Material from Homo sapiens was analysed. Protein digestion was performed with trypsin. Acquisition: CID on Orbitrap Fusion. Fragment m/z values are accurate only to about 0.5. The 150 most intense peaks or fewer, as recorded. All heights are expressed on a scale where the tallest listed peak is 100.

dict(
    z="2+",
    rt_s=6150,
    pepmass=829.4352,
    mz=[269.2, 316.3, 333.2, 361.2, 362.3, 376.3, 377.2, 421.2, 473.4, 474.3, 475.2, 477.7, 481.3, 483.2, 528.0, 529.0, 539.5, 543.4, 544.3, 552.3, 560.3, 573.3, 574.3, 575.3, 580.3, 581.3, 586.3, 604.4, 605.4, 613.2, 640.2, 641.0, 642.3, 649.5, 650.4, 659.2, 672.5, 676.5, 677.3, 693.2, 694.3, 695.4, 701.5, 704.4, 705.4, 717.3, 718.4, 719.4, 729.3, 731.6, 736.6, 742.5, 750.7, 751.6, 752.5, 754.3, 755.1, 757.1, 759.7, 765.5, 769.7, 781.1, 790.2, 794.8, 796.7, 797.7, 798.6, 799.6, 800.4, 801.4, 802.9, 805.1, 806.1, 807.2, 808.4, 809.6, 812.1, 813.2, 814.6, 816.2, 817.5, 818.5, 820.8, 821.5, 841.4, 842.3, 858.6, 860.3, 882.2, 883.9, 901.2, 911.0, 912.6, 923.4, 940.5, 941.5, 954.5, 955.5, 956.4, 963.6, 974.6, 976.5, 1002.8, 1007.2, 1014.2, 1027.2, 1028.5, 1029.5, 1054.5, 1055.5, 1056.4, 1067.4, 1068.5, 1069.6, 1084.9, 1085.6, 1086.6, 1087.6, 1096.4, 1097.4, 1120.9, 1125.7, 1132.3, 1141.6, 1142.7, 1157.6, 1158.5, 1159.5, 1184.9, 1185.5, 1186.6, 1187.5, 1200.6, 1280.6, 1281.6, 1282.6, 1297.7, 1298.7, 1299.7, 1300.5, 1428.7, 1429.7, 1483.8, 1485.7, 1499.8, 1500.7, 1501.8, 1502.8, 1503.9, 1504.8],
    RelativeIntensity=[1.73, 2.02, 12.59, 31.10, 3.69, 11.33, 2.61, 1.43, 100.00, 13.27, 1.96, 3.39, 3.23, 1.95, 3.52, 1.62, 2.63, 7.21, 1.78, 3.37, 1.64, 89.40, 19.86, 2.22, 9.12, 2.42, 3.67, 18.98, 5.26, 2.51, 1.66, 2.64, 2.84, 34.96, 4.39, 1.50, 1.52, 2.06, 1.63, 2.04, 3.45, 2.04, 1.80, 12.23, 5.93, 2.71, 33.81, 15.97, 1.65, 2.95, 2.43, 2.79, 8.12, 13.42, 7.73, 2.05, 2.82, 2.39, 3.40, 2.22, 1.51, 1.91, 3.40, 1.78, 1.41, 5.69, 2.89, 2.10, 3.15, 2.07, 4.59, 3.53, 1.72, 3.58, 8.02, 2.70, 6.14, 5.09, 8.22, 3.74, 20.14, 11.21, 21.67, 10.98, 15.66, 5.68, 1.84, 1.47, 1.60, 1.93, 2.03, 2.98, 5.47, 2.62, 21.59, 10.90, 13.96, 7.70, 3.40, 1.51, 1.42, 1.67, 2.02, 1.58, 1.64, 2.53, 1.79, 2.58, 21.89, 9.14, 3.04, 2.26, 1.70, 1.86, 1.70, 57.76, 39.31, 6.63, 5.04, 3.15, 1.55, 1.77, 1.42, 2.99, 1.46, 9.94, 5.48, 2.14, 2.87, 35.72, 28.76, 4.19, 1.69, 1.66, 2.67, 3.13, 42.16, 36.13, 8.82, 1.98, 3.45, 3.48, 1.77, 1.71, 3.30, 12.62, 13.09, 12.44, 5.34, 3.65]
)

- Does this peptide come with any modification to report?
  Yes, report a TMT 6/10/11-plex tag on the N-terminus and a TMT 6/10/11-plex tag on K10.

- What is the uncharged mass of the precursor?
  1656.856 Da = 2 × (m/z − 1.00728).

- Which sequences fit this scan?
  (+229.16)-MPDMHVNMPK(+229.16) 99%

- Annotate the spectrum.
  a1 (333.2); b1 (361.2); b1 M+1 (362.3); y1 (376.3); y1 M+1 (377.2); y2 (473.4); y2 M+1 (474.3); y7^2+ (543.4); b3 (573.3); b3 M+1 (574.3); y3 (604.4); y3 M+1 (605.4); y9^2+ (649.5); b4 (704.4); b4 M+1 (705.4); y4 (718.4); y4 M+1 (719.4); y5 (817.5); y5 M+1 (818.5); b5 (841.4); b5 M+1 (842.3); b6 (940.5); b6 M+1 (941.5); y6 (954.5); y6 M+1 (955.5); b7 (1054.5); b7 M+1 (1055.5); y7 (1085.6); y7 M+1 (1086.6); a8 (1157.6); b8 (1185.5); b8 M+1 (1186.6); b9 (1282.6); y9 (1297.7); y9 M+1 (1298.7)

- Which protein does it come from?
  Neuroblast differentiation-associated protein AHNAK (AHNAK, Q09666), residues 3283 to 3292.

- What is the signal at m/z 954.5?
  m/z 954.5 is labelled y6, which refers to the last 6 residues (HVNMPK), charge 1+.

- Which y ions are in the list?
  y1, y2, y3, y4, y5, y6, y7 and y9.